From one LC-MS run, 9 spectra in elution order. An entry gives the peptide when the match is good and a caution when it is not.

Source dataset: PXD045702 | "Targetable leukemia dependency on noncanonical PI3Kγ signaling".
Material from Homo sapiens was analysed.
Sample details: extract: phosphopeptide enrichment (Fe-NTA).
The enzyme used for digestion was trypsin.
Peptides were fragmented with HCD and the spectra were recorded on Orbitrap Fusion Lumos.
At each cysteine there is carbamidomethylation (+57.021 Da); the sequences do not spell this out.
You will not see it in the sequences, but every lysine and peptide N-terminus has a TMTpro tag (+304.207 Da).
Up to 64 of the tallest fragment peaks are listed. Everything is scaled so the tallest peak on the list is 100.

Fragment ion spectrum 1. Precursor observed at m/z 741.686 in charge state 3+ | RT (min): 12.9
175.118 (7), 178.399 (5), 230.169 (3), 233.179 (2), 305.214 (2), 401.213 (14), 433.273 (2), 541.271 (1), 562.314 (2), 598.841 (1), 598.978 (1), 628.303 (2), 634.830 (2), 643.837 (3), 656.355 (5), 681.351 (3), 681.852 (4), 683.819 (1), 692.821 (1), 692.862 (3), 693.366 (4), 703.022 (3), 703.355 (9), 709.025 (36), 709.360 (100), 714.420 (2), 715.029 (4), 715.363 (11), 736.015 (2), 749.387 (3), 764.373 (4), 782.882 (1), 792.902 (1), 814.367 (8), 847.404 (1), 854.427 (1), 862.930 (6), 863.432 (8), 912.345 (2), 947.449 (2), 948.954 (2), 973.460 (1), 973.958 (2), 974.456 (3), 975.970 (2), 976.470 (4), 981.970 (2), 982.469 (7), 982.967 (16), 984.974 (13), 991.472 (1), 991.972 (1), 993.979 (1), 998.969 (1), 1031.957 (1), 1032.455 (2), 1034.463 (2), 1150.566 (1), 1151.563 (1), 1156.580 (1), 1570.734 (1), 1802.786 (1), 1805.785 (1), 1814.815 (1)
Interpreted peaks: 175.12 = y1 +R; 401.21 = y3 +PE; 912.35 = y8; 433.27 = b1 +Q; 562.31 = b2 +E; 764.37 = b4 +SD; 598.84 = b5²⁺ +K; 656.36 = b6²⁺ +N[Deamidated]; 749.39 = b8²⁺ +GE; 541.27 = y5-H2O; 628.30 = y6-H3PO4; 814.37 = y8-H3PO4; 681.35 = y10-H3PO4²⁺; 862.93 = b11-H3PO4²⁺; 975.97 = b13-H3PO4²⁺; 709.03 = precursor-H3PO4³⁺; 736.02 = precursor-NH3³⁺; 305.21 = whole tag; 681.85 = y10-H3PO4²⁺ isotope; 863.43 = b11-H3PO4²⁺ isotope; 976.47 = b13-H3PO4²⁺ isotope
Putative peptide: QESDKN[Deamidated]GES[Phospho]ASPER
Certainty: 0.80
Other candidates: n/a
Neutral mass: 2222.036 Da

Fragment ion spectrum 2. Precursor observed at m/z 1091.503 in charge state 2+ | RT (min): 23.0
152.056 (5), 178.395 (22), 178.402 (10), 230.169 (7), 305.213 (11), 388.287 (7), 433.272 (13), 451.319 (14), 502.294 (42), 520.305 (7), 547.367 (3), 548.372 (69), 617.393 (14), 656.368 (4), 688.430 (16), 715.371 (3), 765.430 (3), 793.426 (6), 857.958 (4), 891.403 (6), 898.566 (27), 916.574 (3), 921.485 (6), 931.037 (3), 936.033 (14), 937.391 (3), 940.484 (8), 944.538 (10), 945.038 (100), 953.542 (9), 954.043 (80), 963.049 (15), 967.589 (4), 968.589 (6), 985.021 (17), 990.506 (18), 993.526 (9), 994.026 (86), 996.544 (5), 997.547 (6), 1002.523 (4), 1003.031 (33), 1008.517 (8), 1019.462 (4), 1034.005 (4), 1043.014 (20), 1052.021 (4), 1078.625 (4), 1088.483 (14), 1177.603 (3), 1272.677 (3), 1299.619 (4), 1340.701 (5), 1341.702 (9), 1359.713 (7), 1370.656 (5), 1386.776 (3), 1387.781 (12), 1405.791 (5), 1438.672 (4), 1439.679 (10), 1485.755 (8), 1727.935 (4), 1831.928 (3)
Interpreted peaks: 451.32 = y1 +K; 548.37 = y2 +P; 715.37 = y3 +S[Phospho]; 996.54 = y6 +PLA; 433.27 = b1 +Q; 891.40 = b5; 1019.46 = b6 +Q; 617.39 = y3-H3PO4; 688.43 = y4-H3PO4; 898.57 = y6-H3PO4; 502.29 = b2-H3PO4; 656.37 = b4-H3PO4; 793.43 = b5-H3PO4; 921.49 = b6-H3PO4; 1088.48 = b7-H3PO4; 305.21 = whole tag; 997.55 = y6 isotope
Putative peptide: QS[Phospho]PGHQS[Phospho]PLAS[Phospho]PK
Certainty: 0.85
Other candidates: n/a
Bond coverage: 7 of 12
Protein match: Zinc finger protein 687 (ZNF687, Q8N1G0)
Organism: Homo sapiens
Neutral mass: 2180.991 Da
Residues whose order the peaks leave open: S2-H5, P8-A10

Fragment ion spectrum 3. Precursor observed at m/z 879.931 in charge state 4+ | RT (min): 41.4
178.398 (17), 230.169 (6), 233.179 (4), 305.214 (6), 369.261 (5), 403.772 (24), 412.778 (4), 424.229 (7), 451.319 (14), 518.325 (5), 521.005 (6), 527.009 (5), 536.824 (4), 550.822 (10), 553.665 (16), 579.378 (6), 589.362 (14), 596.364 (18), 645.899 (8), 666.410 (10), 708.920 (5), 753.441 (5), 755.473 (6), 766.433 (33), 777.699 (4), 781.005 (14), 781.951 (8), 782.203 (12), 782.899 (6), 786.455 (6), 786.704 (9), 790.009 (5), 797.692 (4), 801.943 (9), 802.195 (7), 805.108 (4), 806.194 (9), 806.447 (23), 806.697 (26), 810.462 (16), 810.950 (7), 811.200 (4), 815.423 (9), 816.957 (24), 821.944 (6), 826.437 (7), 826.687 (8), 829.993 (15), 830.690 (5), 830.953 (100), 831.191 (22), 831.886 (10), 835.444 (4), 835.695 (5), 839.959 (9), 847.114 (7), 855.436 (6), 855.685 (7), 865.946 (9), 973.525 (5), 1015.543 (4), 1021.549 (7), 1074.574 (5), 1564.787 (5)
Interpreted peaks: 451.32 = y1 +K; 579.38 = y2 +Q; 666.41 = y3 +S; 753.44 = y4 +S; 810.46 = y5 +G; 973.53 = y6 +Y; 1074.57 = y7 +T; 369.26 = b1²⁺ +K; 550.82 = b4²⁺ +S[Phospho]PV; 831.89 = y13-H3PO4²⁺; 403.77 = b2-H3PO4²⁺; 829.99 = b7-H3PO4²⁺; 855.44 = precursor-H3PO4⁴⁺; 305.21 = whole tag; 855.69 = precursor-H3PO4⁴⁺ isotope
Putative peptide: KS[Phospho]PVGKS[Phospho]PPS[Phospho]TGS[Phospho]TYGSSQK
Certainty: 0.45
Other candidates: KS[Phospho]PVGKS[Phospho]PPS[Phospho]T[Phospho]GSTYGSSQK, 0.25; KS[Phospho]PVGKS[Phospho]PPST[Phospho]GS[Phospho]TYGSSQK, 0.20
The site of the modification is ambiguous.
Protein match: Thyroid hormone receptor-associated protein 3 (THRAP3, Q9Y2W1)
Organism: Homo sapiens
Neutral mass: 3515.695 Da

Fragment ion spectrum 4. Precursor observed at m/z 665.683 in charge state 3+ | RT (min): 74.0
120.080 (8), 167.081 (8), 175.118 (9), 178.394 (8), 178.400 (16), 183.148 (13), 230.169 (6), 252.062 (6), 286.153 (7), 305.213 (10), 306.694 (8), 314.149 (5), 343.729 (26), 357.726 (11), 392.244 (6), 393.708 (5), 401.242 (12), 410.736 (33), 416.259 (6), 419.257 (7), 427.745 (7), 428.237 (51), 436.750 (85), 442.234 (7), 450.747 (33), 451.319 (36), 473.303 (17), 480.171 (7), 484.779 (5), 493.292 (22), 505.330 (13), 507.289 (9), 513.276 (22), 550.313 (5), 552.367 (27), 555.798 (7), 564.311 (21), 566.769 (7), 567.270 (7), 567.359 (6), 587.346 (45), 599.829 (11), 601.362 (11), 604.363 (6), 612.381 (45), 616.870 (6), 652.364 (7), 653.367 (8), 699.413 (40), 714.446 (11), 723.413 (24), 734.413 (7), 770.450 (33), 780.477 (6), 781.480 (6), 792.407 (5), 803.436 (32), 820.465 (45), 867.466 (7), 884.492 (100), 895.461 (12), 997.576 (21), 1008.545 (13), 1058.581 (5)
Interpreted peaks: 175.12 = y1 +R; 513.28 = y5; 723.41 = y7 +PL; 820.47 = y8 +P; 410.74 = y8²⁺; 1008.55 = y10 +ST; 419.26 = b1 +N; 803.44 = y8-NH3; 601.36 = b3-H3PO4; 714.45 = b4-H3PO4; 305.21 = whole tag
Putative peptide: NLS[Phospho]LSSSTPPLPSPGR via the M+1 peak
Certainty: 0.90
Other candidates: n/a
Bond coverage: 6 of 15
Protein match: WAS/WASL-interacting protein family member 1 (WIPF1, O43516)
Organism: Homo sapiens
Neutral mass: 1994.027 Da (M+1 peak)
Residues whose order the peaks leave open: L2-S6, S7-T8, P10-L11, P12-G15
Probably mixed in: PANFS[Phospho]PINASPVIQR/3 at m/z 665.68, with 416.26 = y3; 473.30 = b2; 587.35 = b3; 612.38 = y5; 699.41 = y6; 734.41 = b4; 770.45 = y7; 884.49 = y8; 997.58 = y9

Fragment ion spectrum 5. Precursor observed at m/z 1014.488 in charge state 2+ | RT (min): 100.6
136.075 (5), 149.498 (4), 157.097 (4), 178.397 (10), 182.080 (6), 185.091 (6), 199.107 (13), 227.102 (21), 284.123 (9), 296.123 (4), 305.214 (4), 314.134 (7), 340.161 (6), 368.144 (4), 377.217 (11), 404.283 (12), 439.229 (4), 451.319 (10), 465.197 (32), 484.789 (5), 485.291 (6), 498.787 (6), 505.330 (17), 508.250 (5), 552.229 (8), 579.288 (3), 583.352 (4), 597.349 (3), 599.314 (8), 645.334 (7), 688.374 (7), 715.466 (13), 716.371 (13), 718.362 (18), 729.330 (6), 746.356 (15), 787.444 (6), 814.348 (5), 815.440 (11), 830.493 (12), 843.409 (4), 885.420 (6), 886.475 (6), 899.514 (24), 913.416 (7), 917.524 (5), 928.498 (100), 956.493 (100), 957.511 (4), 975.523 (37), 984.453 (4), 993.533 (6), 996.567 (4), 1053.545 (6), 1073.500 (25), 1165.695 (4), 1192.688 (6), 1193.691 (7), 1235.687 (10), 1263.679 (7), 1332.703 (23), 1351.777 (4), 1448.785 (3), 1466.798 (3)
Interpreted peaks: 182.08 = y1 +Y; 368.14 = y3 +EG; 465.20 = y4 +P; 552.23 = y5 +S; 404.28 = b1 +V; 505.33 = b2 +T; 715.47 = b4 +PI; 830.49 = b5 +D; 899.51 = b6-H3PO4; 996.57 = b7-H3PO4; 1192.69 = b9-H3PO4; 136.08 = Imm-Y; 305.21 = whole tag; 1193.69 = b9-H3PO4 isotope
Putative peptide: VTPIDS[Phospho]PPVWSPEGY
Certainty: 0.90
Other candidates: VTPIDSPPVWS[Phospho]PEGY, 0.10
The site of the modification is ambiguous.
Bond coverage: 8 of 14
Protein match: Protein PRRC2B (PRRC2B, Q5JSZ5)
Organism: Homo sapiens
Neutral mass: 2026.961 Da
Residues whose order the peaks leave open: P3-I4, S6-W10, E13-G14

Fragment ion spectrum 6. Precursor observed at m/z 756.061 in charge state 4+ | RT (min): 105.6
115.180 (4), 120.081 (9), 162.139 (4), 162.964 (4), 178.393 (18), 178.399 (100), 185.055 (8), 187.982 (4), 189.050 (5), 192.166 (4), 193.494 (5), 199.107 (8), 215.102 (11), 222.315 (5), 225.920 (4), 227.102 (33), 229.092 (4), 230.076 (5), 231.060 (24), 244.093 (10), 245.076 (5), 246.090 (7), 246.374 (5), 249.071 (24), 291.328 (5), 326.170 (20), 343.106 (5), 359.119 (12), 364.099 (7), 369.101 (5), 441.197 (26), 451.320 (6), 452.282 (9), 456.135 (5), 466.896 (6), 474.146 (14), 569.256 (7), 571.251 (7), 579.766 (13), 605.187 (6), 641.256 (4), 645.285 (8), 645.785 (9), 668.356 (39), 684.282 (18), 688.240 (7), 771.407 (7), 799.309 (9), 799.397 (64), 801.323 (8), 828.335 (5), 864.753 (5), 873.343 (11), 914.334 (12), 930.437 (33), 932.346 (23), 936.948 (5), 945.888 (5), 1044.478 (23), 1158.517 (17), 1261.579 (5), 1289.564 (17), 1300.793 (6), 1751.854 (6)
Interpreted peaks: 249.07 = y2 +DD; 364.10 = y3 +D; 932.35 = y9; 452.28 = b1 +F; 668.36 = b3 +SE; 799.40 = b4 +M; 930.44 = b5 +M; 1044.48 = b6 +N; 1158.52 = b7 +N; 1289.56 = b8 +M; 231.06 = y2-H2O; 474.15 = y5-H2O; 688.24 = y7-H2O; 914.33 = y9-H2O; 771.41 = a4; 230.08 = internal-GGD; 244.09 = internal-DGA; 246.09 = internal-MGG; 326.17 = internal-DLP; 359.12 = internal-GGDE; 441.20 = internal-PEVD; 569.26 = internal-PEVDGA; 120.08 = Imm-F
Putative peptide: FSEMMNNMGGDEDVDLPEVDGADDD
Certainty: 0.90
Other candidates: n/a
Bond coverage: 10 of 24
Protein match: Prostaglandin E synthase 3 (PTGES3, Q15185)
Organism: Homo sapiens
Neutral mass: 3020.215 Da
Residues whose order the peaks leave open: S2-E3, G9-L16, P17-A22

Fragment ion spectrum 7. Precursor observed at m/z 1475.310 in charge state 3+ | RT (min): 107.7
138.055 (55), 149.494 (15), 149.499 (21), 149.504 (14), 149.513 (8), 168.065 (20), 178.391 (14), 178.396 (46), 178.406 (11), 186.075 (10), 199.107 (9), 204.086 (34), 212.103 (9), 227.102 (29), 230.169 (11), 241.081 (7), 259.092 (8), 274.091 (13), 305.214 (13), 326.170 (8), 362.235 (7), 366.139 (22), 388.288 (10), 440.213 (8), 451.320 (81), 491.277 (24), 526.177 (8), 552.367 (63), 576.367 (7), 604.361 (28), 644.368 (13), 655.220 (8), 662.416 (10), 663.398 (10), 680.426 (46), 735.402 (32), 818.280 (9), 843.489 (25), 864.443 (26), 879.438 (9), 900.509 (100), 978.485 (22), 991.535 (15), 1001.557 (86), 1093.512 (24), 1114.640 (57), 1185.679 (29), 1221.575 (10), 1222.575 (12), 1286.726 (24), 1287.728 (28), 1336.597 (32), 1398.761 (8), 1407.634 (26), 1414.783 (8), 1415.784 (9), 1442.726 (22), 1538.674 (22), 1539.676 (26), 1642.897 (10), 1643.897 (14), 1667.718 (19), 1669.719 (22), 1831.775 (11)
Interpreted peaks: 451.32 = y1 +K; 552.37 = y2 +T; 680.43 = y3 +Q; 843.49 = y4 +Y; 900.51 = y5 +G; 1001.56 = y6 +T; 1114.64 = y7 +L; 1185.68 = y8 +A; 1286.73 = y9 +T; 1414.78 = y10 +Q; 1642.90 = y12 +DL; 362.24 = b1 +G; 491.28 = b2 +E; 604.36 = b3 +L; 735.40 = b4 +M; 864.44 = b5 +E; 978.49 = b6 +N; 1093.51 = b7 +D; 1221.58 = b8 +Q; 1336.60 = b9 +D; 1407.63 = b10 +A; 1538.67 = b11 +M; 1667.72 = b12 +E; 662.42 = y3-H2O; 663.40 = y3-NH3; 576.37 = a3; 241.08 = internal-EE-H2O; 259.09 = internal-EE; 305.21 = whole tag; 1222.58 = b8 isotope; 1287.73 = y9 isotope; 1415.78 = y10 isotope; 1539.68 = b11 isotope; 1643.90 = y12 isotope
Putative peptide: GELMENDQDAMEYS[Phospho]S[Phospho]EEEEVDLQTALTGYQTK via the M+2 peak
Certainty: 0.75
Other candidates: GELMENDQDAMEY[Phospho]S[Phospho]SEEEEVDLQTALTGYQTK via the M+2 peak, 0.10; GELMENDQDAMEY[Phospho]SS[Phospho]EEEEVDLQTALTGYQTK via the M+2 peak, 0.10
The site of the modification is ambiguous.
Protein match: Probable ATP-dependent RNA helicase DDX46 (DDX46, Q7L014)
Organism: Homo sapiens
Neutral mass: 4422.908 Da (M+2 peak)

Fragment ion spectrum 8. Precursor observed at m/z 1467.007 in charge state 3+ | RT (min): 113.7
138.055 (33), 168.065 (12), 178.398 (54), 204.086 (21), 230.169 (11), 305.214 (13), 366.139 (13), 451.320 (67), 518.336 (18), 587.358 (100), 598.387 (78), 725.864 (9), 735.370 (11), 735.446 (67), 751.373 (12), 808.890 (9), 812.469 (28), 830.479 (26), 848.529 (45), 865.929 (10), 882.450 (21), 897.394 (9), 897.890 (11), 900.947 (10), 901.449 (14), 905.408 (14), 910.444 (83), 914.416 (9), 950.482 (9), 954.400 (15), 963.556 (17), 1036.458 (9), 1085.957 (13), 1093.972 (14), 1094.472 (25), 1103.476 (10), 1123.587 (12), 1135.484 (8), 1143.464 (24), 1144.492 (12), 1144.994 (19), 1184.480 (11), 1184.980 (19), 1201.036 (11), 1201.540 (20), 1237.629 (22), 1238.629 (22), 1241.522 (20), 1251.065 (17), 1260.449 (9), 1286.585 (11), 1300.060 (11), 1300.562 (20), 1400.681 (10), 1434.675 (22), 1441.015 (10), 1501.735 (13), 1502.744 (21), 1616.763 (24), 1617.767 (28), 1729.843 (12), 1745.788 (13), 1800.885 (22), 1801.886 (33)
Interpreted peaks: 451.32 = y1 +K; 598.39 = y2 +F; 735.45 = y3 +H; 848.53 = y4 +L; 963.56 = y5 +D; 1123.59 = y6 +C; 1237.63 = y7 +N; 1400.68 = y8 +Y; 1501.74 = y9 +T; 751.37 = y9²⁺; 1616.76 = y10 +D; 808.89 = y10²⁺; 1729.84 = y11 +I; 1800.89 = y12 +A; 900.95 = y12²⁺; 950.48 = y13²⁺ +V; 518.34 = b2 +GR; 910.44 = b5 +S[Phospho]PQ; 954.40 = b14²⁺; 587.36 = b3-H3PO4; 812.47 = b5-H3PO4; 725.86 = b11-H3PO4²⁺; 905.41 = b14-H3PO4²⁺; 1036.46 = b16-H3PO4²⁺; 1093.97 = b17-H3PO4²⁺; 1144.49 = b18-H3PO4²⁺; 1184.48 = b18-H2O²⁺; 1184.98 = b18-NH3²⁺; 1201.04 = b19-H3PO4²⁺; 1241.52 = b19-NH3²⁺; 882.45 = a5; 305.21 = whole tag; 901.45 = y12²⁺ isotope; 1094.47 = b17-H3PO4²⁺ isotope; 1144.99 = b18-H3PO4²⁺ isotope; 1201.54 = b19-H3PO4²⁺ isotope; 1238.63 = y7 isotope; 1502.74 = y9 isotope; 1617.77 = y10 isotope; 1801.89 = y12 isotope
Putative peptide: GRS[Phospho]PQPPAEEDEDDFDDTLVAIDTYNCDLHFK via the M+1 peak
Certainty: 0.99
Other candidates: n/a
Bond coverage: 16 of 31
Protein match: Heterogeneous nuclear ribonucleoprotein U-like protein 1 (HNRNPUL1, Q9BUJ2)
Organism: Homo sapiens
Neutral mass: 4397.999 Da (M+1 peak)
Residues whose order the peaks leave open: G1-R2, S3-Q5, P6-D14, F15-L19

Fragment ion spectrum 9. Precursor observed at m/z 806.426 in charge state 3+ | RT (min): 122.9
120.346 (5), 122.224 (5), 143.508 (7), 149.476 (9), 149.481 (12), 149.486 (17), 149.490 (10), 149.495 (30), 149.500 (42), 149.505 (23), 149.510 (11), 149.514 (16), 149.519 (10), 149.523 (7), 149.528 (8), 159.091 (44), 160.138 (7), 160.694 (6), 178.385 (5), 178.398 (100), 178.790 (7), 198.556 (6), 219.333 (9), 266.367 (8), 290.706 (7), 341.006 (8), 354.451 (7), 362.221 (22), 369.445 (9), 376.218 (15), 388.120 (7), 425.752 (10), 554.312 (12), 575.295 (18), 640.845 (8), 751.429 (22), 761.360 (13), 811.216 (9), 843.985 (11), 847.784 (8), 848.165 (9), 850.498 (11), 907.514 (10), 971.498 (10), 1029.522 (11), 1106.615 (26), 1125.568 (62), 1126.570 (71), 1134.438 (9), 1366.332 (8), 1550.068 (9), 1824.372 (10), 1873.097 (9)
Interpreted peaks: 575.30 = y5; 761.36 = y7 +AD; 971.50 = y9 +PL; 1125.57 = y11 +PG; 751.43 = b4; 850.50 = b5 +V; 907.51 = b6 +G; 1106.62 = b8 +QA; 159.09 = Imm-W; 1126.57 = y11 isotope
Putative peptide: TYS[Dehydrated]LVGQAWPGPLADMAPTR
Certainty: 0.30
Other candidates: T[Dehydrated]YSLVGQAWPGPLADMAPTR, 0.10
The site of the modification is ambiguous.
Neutral mass: 2416.256 Da